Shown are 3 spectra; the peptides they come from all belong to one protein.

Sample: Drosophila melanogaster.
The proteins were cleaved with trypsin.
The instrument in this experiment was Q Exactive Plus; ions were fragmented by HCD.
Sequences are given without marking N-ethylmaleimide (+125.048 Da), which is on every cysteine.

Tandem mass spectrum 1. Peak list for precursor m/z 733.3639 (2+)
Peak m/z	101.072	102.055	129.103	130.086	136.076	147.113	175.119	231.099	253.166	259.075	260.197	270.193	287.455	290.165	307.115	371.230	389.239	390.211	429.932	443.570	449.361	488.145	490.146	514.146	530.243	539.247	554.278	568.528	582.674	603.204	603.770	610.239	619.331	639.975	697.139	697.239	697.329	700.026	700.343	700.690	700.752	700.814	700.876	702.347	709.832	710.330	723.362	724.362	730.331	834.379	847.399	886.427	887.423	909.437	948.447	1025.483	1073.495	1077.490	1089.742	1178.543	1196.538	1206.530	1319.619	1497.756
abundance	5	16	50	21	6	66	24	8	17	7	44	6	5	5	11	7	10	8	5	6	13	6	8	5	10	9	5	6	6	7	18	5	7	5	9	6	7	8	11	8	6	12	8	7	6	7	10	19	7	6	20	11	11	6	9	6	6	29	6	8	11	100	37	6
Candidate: IRTEMSETEEIK (99%)
Interpreted peaks: E immonium = 102.055, y1-H2O = 129.103, y1-NH3 = 130.086, y1 = 147.113, int TE = 231.099, b2-NH3 = 253.166, y2 = 260.197, b2 = 270.193, y3-H2O = 371.230, y3 = 389.239, b9-H2O++ = 530.243, b9++ = 539.247, b10++ = 603.770, y5 = 619.331, b6-H2O = 700.343, prec-H2O++ = 724.362, b7 = 847.399, b8 = 948.447, b9 = 1077.490, a10 = 1178.543, y10 = 1196.538, b10 = 1206.530, b11 = 1319.619

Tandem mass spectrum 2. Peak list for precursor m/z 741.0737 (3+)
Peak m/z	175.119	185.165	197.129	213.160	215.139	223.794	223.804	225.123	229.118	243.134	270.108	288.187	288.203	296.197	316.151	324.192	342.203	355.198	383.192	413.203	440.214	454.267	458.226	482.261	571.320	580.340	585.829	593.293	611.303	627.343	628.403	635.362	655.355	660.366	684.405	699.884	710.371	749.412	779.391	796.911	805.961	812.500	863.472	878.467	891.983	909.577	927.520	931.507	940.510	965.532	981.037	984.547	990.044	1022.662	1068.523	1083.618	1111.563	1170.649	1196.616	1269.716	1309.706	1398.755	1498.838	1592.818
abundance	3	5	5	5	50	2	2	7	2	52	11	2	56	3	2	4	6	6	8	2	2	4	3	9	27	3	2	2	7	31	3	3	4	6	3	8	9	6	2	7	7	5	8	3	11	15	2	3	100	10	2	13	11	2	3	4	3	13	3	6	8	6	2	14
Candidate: EIVPGDLVEVSVGDKIPADIR (99%)
Interpreted peaks: y1 = 175.119, int IV-CO = 185.165, int VP = 197.129, int IV = 213.160, a2 = 215.139, b2-H2O = 225.123, int DL = 229.118, b2 = 243.134, int PGD = 270.108, y2 = 288.203, int EVS = 316.151, b3-H2O = 324.192, b3 = 342.203, int PGDL = 383.192, int DKIP = 454.267, int PGDLV = 482.261, y5 = 571.320, y11++ = 585.829, b6-H2O = 593.293, b6 = 611.303, y18+++ = 627.343, y12++ = 635.362, y19+++ = 660.366, y6 = 684.405, y13++ = 699.884, y14++ = 749.412, y15++ = 805.961, y7 = 812.500, y16++ = 863.472, y17++ = 891.983, y8 = 927.520, y18-H2O++ = 931.507, y18++ = 940.510, y19-H2O++ = 981.037, y9 = 984.547, y19++ = 990.044, y10 = 1083.618, y11 = 1170.649, y12 = 1269.716, y13 = 1398.755
Another precursor seems to contribute: AASDLLPIAPLVATK, 2+, precursor 740.44. Ions: b5 = 458.226, y6 = 628.403, y9 = 909.577, y10 = 1022.662

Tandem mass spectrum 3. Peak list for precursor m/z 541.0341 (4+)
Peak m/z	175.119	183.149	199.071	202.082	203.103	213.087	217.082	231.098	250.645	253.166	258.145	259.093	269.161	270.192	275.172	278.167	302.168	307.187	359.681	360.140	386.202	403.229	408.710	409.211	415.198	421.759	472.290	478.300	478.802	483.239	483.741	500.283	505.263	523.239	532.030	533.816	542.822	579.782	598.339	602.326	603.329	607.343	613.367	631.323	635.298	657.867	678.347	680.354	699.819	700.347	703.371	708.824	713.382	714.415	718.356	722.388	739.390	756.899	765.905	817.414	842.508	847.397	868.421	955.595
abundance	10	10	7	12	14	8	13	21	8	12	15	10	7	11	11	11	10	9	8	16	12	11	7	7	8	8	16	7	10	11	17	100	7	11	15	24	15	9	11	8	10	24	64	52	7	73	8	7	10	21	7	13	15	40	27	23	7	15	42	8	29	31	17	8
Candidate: IRTEMSETEEIKTPLQQK (99%)
Interpreted peaks: int SE-H2O = 199.071, int TE-CO = 203.103, int TE-H2O = 213.087, int SE = 217.082, int TE = 231.098, b4++ = 250.645, b2-NH3 = 253.166, y2-NH3 = 258.145, int EE = 259.093, b2 = 270.192, y2 = 275.172, y5++ = 307.187, b6++ = 359.681, int ETE = 360.140, y3-NH3 = 386.202, y3 = 403.229, b7-H2O++ = 415.198, y7++ = 421.759, a4 = 472.290, y8++ = 478.300, b12+++ = 483.239, b4 = 500.283, y9-H2O++ = 533.816, y9++ = 542.822, y10-H2O++ = 598.339, a5 = 603.329, y10++ = 607.343, y5 = 613.367, b5 = 631.323, y11++ = 657.867, b6-H2O = 700.347, y12-H2O++ = 713.382, y6 = 714.415, b6 = 718.356, y12++ = 722.388, y13-H2O++ = 756.899, y13++ = 765.905, y7 = 842.508, b7 = 847.397, y8 = 955.595

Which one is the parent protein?
Calcium-transporting ATPase sarcoplasmic/endoplasmic reticulum type (SERCA, P22700).

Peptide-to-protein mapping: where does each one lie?
EIVPGDLVEVSVGDKIPADIR (144-164), IRTEMSETEEIK (235-246), IRTEMSETEEIKTPLQQK (235-252).

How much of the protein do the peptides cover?
The covered part amounts to 39 of 1020 residues (4%).